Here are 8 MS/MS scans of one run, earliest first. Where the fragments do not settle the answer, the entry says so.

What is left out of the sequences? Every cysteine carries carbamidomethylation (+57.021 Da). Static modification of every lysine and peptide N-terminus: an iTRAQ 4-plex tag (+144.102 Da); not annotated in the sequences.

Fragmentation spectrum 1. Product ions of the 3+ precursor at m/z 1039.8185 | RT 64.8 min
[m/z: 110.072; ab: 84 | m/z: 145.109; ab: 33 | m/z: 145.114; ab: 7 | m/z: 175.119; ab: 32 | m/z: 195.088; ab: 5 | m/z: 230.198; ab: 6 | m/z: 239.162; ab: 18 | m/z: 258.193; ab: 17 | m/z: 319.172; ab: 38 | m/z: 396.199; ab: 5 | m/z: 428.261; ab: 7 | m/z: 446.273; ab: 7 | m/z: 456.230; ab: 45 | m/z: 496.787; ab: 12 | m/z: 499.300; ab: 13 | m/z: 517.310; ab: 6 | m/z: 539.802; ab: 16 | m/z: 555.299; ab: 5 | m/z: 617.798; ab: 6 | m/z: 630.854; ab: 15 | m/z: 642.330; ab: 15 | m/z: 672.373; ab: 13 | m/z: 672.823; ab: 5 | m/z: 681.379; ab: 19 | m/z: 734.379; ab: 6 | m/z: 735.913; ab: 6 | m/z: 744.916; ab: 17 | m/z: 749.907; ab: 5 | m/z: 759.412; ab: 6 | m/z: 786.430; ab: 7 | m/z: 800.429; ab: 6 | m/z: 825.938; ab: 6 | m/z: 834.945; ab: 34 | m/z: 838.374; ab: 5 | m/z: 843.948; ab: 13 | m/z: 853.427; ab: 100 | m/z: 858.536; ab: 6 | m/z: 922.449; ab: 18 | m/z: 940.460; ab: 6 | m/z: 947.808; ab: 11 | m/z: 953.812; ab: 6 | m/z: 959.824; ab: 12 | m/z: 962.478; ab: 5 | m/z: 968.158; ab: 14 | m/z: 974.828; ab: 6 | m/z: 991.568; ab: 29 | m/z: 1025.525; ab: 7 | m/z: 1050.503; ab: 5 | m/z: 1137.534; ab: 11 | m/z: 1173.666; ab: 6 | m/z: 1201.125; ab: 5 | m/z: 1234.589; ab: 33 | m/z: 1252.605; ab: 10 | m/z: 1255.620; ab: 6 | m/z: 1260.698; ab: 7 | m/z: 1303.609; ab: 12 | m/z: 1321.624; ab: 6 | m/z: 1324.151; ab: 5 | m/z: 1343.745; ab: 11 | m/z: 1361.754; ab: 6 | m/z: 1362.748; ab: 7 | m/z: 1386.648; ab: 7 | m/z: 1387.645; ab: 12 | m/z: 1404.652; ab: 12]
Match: LTSASKDSLS(+79.97)THTSPSQS(+79.97)PNSVHGSR picked at isotope +1 (prob. 0.80); else LTSASKDSLST(+79.97)HTSPSQS(+79.97)PNSVHGSR picked at isotope +1 (prob. 0.10)
Localization is not certain.
Protein match: Rabenosyn-5 (Rbsn, Q80Y56); Position in protein: 201-226; Precursor neutral mass: 3116.434 Da (M+1 peak)
Fragment annotation under the best match:
y1 175.119
y3 319.172
y4 456.230
y5 555.299
y6 642.330
y8 853.427
b1 258.193
b3 446.273
b4 517.310
b7 991.568
b8(2+) 539.802
y9-H3PO4 922.449
y10-H3PO4 1050.503
y11-H3PO4 1137.534
y12-H3PO4 1234.589
y12-H3PO4(2+) 617.798
y13-H3PO4 1321.624
b3-H2O 428.261
b4-H2O 499.300
b6-H2O 858.536
b9-H2O 1173.666
b10-H3PO4 1260.698
b10-H3PO4(2+) 630.854
b11-H3PO4 1361.754
b11-H3PO4(2+) 681.379
b12-H3PO4(2+) 749.907
b13-H3PO4(2+) 800.429
b14-H3PO4(2+) 843.948
a1 230.198
internal HG 195.088
imm H 110.072
tag ion 145.109
b11-H3PO4 13C 1362.748

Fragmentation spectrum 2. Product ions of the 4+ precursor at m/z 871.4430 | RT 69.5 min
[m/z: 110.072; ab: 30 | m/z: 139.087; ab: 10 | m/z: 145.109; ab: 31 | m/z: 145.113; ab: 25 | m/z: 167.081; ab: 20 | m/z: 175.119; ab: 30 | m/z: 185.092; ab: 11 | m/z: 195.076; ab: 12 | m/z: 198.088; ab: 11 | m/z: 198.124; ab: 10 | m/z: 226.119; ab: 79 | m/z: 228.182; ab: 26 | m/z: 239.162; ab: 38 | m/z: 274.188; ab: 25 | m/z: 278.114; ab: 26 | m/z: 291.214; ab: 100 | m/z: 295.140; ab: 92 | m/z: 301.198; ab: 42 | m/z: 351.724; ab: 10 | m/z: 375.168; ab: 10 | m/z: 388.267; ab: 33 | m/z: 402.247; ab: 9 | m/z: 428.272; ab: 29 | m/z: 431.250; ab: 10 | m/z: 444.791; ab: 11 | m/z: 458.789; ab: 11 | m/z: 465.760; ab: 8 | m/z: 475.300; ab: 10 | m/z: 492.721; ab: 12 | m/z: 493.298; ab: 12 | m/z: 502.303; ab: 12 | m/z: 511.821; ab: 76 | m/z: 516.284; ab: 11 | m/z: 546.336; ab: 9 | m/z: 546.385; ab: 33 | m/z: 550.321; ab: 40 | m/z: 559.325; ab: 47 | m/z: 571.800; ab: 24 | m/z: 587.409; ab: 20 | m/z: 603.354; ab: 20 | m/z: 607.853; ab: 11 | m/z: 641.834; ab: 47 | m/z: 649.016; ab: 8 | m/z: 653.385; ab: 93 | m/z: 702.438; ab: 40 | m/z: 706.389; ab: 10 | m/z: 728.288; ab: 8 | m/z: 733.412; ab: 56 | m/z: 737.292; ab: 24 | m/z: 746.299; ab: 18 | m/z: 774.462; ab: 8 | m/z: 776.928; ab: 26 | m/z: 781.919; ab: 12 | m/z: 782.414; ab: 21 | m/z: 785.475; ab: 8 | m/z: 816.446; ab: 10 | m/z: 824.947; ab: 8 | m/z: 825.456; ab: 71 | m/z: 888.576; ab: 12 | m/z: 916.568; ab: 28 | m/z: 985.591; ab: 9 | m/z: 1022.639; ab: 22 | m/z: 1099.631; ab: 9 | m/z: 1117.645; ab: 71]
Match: AVKDTLSNPQS(+79.97)PQPSPYNS(+79.97)PKPQHK picked at isotope +1 (prob. 0.95)
Mods: phosphorylation on S11 and phosphorylation on S19; Protein match: E3 ubiquitin-protein ligase NEDD4-like (Nedd4l, Q8CFI0); Position in protein: 498-522; Precursor neutral mass: 3481.743 Da (M+1 peak)
Fragment annotation:
y1 291.214
y2 428.272
y4 653.385
y6 1022.639
y6(2+) 511.821
b3 587.409
b4 702.438
b4(2+) 351.724
b5(2+) 402.247
b6 916.568
b6(2+) 458.789
b7(2+) 502.303
b8 1117.645
b8(2+) 559.325
b9(2+) 607.853
y1-NH3 274.188
y7-H3PO4(2+) 546.336
y8-H3PO4(2+) 603.354
y10-H3PO4(2+) 733.412
y11-H3PO4(2+) 776.928
y12-H3PO4(2+) 825.456
b5-H2O 785.475
b7-H2O 985.591
b7-H2O(2+) 493.298
b8-H2O 1099.631
b8-H2O(2+) 550.321
b11-H3PO4(2+) 706.389
a6 888.576
internal PS-H2O 167.081
internal PS 185.092
internal PQ-CO 198.124
internal PQ 226.119
internal YN 278.114
internal PYN 375.168
imm H 110.072
tag ion 145.109

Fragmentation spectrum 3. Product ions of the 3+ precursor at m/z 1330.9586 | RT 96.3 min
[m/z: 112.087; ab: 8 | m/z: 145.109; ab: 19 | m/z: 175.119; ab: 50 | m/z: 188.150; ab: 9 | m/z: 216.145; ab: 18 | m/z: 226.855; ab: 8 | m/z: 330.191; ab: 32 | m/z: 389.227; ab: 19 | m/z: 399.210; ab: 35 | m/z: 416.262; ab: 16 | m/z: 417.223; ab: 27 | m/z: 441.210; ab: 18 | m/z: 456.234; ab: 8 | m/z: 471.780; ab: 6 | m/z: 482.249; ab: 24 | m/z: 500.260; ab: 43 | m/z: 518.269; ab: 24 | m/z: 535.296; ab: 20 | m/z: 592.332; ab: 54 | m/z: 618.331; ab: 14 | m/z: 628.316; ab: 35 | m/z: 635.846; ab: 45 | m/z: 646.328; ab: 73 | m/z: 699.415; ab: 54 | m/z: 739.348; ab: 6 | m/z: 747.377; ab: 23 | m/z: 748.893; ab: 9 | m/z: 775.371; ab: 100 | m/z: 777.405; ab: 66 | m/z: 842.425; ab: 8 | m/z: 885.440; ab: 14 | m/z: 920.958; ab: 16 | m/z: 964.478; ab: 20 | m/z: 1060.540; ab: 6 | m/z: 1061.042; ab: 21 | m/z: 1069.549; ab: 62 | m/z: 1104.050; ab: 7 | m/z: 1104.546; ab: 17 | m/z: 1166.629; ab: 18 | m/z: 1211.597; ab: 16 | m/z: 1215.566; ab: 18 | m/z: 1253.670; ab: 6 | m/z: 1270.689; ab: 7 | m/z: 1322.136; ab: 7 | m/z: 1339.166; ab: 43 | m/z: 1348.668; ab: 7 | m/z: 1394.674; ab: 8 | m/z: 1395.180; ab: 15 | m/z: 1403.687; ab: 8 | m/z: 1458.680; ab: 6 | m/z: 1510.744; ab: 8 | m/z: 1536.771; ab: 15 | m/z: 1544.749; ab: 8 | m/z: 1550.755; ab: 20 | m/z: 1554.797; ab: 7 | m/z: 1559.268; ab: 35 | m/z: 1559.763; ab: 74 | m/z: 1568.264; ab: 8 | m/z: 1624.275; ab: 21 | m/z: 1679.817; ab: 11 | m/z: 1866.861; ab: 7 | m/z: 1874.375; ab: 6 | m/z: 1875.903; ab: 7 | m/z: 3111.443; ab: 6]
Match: ANSTQEPSQQPASSGAS(+79.97)PLSASEGPESPGSSRPSVAGLR picked at isotope +1 (prob. 0.90)
Mods: phosphorylation on S17; Protein match: PDZ and LIM domain protein 5 (Pdlim5, Q8CI51); Position in protein: 306-344; Precursor neutral mass: 3989.854 Da (M+1 peak)
Fragment annotation:
y1 175.119
y4 416.262
y7 699.415
y9(2+) 471.780
y12(2+) 592.332
y13 1270.689
y13(2+) 635.846
y15(2+) 748.893
y16(2+) 777.405
y18(2+) 885.440
y19(2+) 920.958
y20(2+) 964.478
y22(2+) 1069.549
b1 216.145
b2 330.191
b3 417.223
b4 518.269
b5 646.328
b6 775.371
b10 1215.566
y11-NH3(2+) 535.296
y12-NH3 1166.629
y13-NH3 1253.670
y16-NH3 1536.771
y22-H2O(2+) 1060.540
y22-NH3(2+) 1061.042
y23-H3PO4(2+) 1104.050
y26-H3PO4(2+) 1211.597
y29-H3PO4(2+) 1339.166
y32-H3PO4(2+) 1510.744
y33-H3PO4(2+) 1559.268
b3-H2O 399.210
b4-H2O 500.260
b5-H2O 628.316
a1 188.150
a3 389.227
a5 618.331
a6 747.377
internal PSQQ 441.210
imm R-NH3 112.087
tag ion 145.109
y23-H3PO4(2+) 13C 1104.546
y33-H3PO4(2+) 13C 1559.763

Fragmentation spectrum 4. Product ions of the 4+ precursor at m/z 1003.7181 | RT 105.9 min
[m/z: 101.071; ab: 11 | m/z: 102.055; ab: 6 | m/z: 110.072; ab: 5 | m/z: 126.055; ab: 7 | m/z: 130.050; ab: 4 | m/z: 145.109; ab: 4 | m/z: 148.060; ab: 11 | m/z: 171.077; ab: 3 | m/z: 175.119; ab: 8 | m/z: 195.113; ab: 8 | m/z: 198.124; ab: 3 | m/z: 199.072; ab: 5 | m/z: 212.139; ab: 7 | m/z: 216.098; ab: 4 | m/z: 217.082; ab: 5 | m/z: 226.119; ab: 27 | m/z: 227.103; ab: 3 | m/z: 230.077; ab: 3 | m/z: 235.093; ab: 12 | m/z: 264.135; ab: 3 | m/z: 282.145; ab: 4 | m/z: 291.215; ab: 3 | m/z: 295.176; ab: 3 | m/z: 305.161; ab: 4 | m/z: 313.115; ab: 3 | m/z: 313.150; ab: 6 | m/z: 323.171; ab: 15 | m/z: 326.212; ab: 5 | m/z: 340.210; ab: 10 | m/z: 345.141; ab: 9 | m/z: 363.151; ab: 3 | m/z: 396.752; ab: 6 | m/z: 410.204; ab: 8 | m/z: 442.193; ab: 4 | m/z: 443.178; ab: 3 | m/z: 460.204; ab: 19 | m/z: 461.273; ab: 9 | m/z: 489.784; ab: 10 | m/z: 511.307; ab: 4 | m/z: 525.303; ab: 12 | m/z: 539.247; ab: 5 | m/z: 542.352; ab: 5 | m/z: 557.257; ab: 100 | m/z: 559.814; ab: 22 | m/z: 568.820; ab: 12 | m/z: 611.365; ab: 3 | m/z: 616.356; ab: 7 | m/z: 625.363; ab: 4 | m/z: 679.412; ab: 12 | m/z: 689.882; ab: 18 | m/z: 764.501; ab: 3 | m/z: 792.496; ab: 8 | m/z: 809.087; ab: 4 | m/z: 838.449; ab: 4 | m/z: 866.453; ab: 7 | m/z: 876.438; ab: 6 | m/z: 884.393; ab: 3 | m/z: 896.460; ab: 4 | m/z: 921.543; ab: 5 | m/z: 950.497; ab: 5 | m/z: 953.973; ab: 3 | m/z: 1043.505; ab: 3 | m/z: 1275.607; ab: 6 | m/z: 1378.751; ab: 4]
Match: RQLHIEGASLELS(+79.97)DDDTESKTSDVNDTQPPQSE picked at isotope +2 (prob. 0.60); else RQLHIEGASLELSDDDTESKTS(+79.97)DVNDTQPPQSE picked at isotope +2 (prob. 0.10); else RQLHIEGASLELSDDDTES(+79.97)KTSDVNDTQPPQSE picked at isotope +2 (prob. 0.05); else anything else (prob. 0.25)
Localization is not certain.
Precursor neutral mass: 4010.843 Da (M+2 peak)
Fragment annotation under the best match:
y1 148.060
y2 235.093
y3 363.151
y4 460.204
y5 557.257
b3 542.352
b4 679.412
b4(2+) 340.210
b5 792.496
b5(2+) 396.752
b6 921.543
b6(2+) 461.273
b7(2+) 489.784
b8(2+) 525.303
b9(2+) 568.820
b10(2+) 625.363
b11 1378.751
b11(2+) 689.882
y1-H2O 130.050
y2-H2O 217.082
y3-H2O 345.141
y4-H2O 442.193
y4-NH3 443.178
y5-H2O 539.247
b9-H2O(2+) 559.814
b10-H2O(2+) 616.356
b14-H3PO4(2+) 838.449
a5 764.501
internal PP 195.113
internal QP-CO 198.124
internal QS 216.098
internal QP 226.119
internal ND 230.077
internal PQS 313.150
internal QPP 323.171
internal PPQS 410.204
imm Q 101.071
imm E 102.055
imm H 110.072
tag ion 145.109

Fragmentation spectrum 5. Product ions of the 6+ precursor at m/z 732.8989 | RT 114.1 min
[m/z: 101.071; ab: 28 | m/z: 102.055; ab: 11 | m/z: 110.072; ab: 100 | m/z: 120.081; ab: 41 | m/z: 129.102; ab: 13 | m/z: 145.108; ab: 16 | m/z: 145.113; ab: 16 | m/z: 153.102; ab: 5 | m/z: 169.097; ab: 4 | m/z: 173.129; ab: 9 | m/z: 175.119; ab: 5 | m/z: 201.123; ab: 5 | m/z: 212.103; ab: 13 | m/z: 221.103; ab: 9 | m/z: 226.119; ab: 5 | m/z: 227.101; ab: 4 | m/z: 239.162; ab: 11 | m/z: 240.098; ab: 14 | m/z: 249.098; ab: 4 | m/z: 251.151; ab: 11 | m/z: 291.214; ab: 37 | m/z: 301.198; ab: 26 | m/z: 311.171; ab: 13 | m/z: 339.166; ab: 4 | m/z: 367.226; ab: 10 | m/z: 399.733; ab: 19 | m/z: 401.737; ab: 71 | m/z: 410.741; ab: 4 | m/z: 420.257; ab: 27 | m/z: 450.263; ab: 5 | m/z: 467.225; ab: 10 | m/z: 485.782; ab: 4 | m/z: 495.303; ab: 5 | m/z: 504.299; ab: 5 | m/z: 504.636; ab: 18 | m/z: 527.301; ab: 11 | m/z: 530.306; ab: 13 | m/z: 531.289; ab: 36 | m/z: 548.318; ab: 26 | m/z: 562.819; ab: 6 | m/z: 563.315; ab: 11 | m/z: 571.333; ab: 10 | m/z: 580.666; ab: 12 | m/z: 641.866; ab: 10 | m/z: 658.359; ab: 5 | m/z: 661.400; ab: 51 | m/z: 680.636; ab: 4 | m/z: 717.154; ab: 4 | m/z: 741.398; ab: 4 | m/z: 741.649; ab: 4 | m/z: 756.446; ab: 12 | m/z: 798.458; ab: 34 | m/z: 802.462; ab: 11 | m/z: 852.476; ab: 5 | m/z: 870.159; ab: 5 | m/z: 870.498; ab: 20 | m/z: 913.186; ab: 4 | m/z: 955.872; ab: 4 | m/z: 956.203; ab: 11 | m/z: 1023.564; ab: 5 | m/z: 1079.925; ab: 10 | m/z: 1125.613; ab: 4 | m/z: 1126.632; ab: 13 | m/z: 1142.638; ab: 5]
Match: STQKS(+79.97)PATAPKPMPPRPPLPNQQFGVSLQHLQEK picked at isotope +1 (prob. 0.85); else anything else (prob. 0.15)
Mods: phosphorylation on S5; Protein match: Rho GTPase-activating protein 1 (Arhgap1, Q5FWK3); Position in protein: 219-252; Precursor neutral mass: 4391.350 Da (M+1 peak)
Fragment annotation:
y1 291.214
y2 420.257
y3 548.318
y4 661.400
y5 798.458
y5(2+) 399.733
y8 1126.632
y10(2+) 641.866
b4(2+) 367.226
y3-H2O 530.306
y3-NH3 531.289
b5-H3PO4 802.462
b5-H3PO4(2+) 401.737
b6-H3PO4(2+) 450.263
b7-H3PO4(2+) 485.782
b9-H3PO4 1142.638
b11-H3PO4(2+) 756.446
b13-H3PO4(2+) 870.498
internal PA 169.097
internal SL-CO 173.129
internal SL 201.123
internal PN 212.103
internal HL 251.151
imm Q 101.071
imm E 102.055
imm H 110.072
imm F 120.081
tag ion 145.108

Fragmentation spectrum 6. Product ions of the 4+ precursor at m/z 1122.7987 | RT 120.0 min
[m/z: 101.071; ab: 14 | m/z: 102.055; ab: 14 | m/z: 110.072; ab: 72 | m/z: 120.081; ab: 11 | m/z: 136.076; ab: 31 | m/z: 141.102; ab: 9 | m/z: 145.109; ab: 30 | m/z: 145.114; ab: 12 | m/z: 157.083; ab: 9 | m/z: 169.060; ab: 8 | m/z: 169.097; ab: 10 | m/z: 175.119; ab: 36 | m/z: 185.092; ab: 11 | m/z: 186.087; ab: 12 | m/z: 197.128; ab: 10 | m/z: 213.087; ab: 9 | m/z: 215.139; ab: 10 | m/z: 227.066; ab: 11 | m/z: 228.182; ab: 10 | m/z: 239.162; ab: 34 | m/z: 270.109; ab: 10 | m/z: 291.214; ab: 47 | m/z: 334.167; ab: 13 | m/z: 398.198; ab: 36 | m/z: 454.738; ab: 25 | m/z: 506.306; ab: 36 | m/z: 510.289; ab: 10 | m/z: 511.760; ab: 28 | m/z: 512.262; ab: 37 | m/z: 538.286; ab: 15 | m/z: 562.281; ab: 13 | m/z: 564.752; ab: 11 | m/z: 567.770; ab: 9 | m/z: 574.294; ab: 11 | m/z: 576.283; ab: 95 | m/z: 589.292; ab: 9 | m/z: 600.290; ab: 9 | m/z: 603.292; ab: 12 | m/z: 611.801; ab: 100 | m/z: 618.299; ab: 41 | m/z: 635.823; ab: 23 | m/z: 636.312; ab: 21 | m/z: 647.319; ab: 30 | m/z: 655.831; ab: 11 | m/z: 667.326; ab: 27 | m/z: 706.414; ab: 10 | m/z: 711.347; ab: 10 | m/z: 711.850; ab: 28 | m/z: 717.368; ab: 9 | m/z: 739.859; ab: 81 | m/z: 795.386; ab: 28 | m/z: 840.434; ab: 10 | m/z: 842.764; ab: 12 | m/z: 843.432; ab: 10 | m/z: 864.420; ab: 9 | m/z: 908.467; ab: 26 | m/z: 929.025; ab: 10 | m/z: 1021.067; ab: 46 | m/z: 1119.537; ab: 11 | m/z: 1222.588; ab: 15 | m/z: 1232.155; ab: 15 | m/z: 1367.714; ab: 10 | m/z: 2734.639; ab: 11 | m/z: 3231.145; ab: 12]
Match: QQHEQLNEAAQGILTGPGDM(+15.99)S(+79.97)PSASQVHKDLQSISQK picked at isotope +2 (prob. 0.80); else QQHEQLNEAAQGILT(+79.97)GPGDM(+15.99)SPSASQVHKDLQSISQK picked at isotope +2 (prob. 0.10)
Localization is not certain.
Protein match: Microtubule-actin cross-linking factor 1, isoforms 1/2/3/4 (Macf1, Q9QXZ0); Position in protein: 4591-4627; Precursor neutral mass: 4487.166 Da (M+2 peak)
Fragment annotation under the best match:
y1 291.214
y3 506.306
y5 706.414
y14(2+) 929.025
y16(2+) 1021.067
b3 538.286
b4 667.326
b4(2+) 334.167
b5 795.386
b5(2+) 398.198
b6 908.467
b6(2+) 454.738
b7(2+) 511.760
b8(2+) 576.283
b9 1222.588
b9(2+) 611.801
b10(2+) 647.319
b11(2+) 711.347
b12(2+) 739.859
b8-NH3(2+) 567.770
b9-NH3(2+) 603.292
a3 510.289
internal PS 185.092
internal QG 186.087
internal LT-H2O 197.128
internal LT 215.139
internal PGD 270.109
imm Q 101.071
imm E 102.055
imm H 110.072
tag ion 145.109
b7(2+) 13C 512.262
b11(2+) 13C 711.850

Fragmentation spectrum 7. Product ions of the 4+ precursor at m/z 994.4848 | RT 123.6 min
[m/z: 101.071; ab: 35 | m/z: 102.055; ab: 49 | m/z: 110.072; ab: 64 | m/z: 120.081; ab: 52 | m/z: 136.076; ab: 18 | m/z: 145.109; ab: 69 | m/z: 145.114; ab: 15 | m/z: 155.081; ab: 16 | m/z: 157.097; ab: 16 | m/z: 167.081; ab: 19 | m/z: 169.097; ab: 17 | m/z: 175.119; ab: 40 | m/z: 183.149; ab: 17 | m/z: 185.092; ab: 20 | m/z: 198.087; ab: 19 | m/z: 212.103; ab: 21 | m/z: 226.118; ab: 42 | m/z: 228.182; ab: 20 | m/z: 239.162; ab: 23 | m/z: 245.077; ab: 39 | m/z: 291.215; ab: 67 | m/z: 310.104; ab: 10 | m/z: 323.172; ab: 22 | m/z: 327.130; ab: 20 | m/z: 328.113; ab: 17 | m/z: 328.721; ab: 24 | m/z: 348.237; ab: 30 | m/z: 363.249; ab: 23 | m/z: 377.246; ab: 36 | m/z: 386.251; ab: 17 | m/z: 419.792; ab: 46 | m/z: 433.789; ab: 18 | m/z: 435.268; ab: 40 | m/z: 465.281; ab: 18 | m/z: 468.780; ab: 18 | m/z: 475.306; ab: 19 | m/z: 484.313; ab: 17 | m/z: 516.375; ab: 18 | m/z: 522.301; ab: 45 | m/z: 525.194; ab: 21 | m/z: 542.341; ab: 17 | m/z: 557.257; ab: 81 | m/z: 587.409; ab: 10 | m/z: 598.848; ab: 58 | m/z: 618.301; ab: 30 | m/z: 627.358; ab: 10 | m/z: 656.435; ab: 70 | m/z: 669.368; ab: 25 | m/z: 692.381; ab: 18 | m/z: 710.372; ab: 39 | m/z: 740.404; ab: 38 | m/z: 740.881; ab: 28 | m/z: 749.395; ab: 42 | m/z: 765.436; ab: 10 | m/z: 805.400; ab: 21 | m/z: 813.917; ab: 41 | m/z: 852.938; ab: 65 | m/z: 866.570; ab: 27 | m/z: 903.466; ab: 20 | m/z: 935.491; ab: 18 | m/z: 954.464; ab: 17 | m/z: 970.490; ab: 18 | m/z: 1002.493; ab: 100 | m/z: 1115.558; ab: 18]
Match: VKAS(+79.97)PITNDGEDEFVPSDGLDKDEYAFSSGK picked at isotope +1 (prob. 0.99)
Mods: phosphorylation on S4; Protein match: DNA topoisomerase 2-beta (Top2b, Q64511); Position in protein: 1384-1414; Precursor neutral mass: 3973.910 Da (M+1 peak)
Fragment annotation:
y1 291.215
y2 348.237
y3 435.268
y4 522.301
y5 669.368
y6 740.404
y7 903.466
y10(2+) 710.372
y13(2+) 852.938
y16(2+) 1002.493
b2 516.375
b3 587.409
b4-H3PO4 656.435
b4-H3PO4(2+) 328.721
b5-H3PO4(2+) 377.246
b6-H3PO4 866.570
b6-H3PO4(2+) 433.789
b7-H3PO4(2+) 484.313
b9-H3PO4(2+) 598.848
b10-H3PO4(2+) 627.358
b12-H3PO4(2+) 749.395
b13-H3PO4(2+) 813.917
internal PS-CO 157.097
internal PS-H2O 167.081
internal PS 185.092
internal ED 245.077
imm E 102.055
imm F 120.081
imm Y 136.076
tag ion 145.109

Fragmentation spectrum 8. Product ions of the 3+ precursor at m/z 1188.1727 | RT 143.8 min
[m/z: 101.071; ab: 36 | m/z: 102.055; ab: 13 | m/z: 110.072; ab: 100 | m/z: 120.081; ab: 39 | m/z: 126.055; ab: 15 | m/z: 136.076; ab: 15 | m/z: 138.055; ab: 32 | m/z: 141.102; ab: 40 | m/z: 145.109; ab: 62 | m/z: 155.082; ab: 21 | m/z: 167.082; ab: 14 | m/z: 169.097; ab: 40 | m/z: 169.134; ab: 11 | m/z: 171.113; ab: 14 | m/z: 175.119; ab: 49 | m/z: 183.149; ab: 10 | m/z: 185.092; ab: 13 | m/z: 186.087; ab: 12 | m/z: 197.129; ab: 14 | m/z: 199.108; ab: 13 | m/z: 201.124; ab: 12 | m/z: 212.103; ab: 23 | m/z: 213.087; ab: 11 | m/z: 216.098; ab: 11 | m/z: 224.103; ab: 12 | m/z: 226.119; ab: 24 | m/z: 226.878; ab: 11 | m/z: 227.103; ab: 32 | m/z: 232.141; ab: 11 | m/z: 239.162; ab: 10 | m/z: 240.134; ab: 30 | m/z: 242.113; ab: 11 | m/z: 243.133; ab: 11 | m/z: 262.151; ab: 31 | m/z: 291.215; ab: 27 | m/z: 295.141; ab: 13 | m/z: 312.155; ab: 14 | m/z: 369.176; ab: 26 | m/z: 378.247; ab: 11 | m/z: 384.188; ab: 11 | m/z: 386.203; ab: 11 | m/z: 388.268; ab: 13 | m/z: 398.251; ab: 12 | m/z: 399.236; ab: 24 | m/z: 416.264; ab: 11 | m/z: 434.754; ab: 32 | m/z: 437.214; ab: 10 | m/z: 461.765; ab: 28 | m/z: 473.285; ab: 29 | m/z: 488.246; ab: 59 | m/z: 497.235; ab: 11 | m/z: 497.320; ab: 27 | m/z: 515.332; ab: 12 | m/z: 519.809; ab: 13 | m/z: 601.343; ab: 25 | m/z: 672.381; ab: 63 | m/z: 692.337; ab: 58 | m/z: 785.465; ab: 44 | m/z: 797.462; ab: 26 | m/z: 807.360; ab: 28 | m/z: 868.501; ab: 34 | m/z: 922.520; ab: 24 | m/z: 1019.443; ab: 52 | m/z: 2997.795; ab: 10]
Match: SQLQALHIGMDS(+79.97)SSIGS(+79.97)GPGDAEPDDGFPESR picked at isotope +1 (prob. 0.20); else SQLQALHIGMDS(+79.97)S(+79.97)SIGSGPGDAEPDDGFPESR picked at isotope +1 (prob. 0.15); else SQLQALHIGMDS(+79.97)SS(+79.97)IGSGPGDAEPDDGFPESR picked at isotope +1 (prob. 0.15); else SQLQALHIGMDSS(+79.97)SIGS(+79.97)GPGDAEPDDGFPESR picked at isotope +1 (prob. 0.15); else anything else (prob. 0.35)
Localization is not certain.
Precursor neutral mass: 3561.496 Da (M+1 peak)
Fragment annotation under the best match:
y1 175.119
y2 262.151
y4 488.246
y6 692.337
y7 807.360
y9 1019.443
b1 232.141
b3 473.285
b4 601.343
b5 672.381
b6 785.465
b7 922.520
b7(2+) 461.765
internal GP 155.082
internal IG 171.113
internal PD-CO 185.092
internal EP-CO 199.108
internal SI 201.124
internal GPG 212.103
internal PD 213.087
internal EP 227.103
imm Q 101.071
imm E 102.055
imm H 110.072
imm F 120.081
tag ion 145.109

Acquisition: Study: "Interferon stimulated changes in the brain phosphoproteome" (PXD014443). The sample comes from Mus musculus. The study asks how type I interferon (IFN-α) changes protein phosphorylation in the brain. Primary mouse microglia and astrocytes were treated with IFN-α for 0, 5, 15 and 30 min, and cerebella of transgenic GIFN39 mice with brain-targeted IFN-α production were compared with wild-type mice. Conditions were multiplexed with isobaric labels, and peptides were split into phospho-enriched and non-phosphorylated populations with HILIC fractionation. Conditions of this sample: material: primary astrocytes; extract: singly phosphorylated peptides; fraction: 2. Protein cleavage by trypsin. Instrument | Q Exactive.